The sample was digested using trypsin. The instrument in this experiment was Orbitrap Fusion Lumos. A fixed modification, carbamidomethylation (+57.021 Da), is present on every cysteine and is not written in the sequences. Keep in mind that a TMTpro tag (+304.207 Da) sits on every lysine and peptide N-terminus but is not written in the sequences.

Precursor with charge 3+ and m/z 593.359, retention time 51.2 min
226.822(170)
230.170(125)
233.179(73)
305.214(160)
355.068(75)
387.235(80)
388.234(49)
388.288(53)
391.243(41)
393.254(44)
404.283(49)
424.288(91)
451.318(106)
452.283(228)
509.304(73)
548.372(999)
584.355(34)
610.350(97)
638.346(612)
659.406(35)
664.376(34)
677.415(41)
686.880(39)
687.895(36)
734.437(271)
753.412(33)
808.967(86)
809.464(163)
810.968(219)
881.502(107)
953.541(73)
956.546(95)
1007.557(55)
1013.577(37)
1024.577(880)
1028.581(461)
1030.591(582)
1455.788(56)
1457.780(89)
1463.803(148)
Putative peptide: no confident match
Neutral mass: 1777.055 Da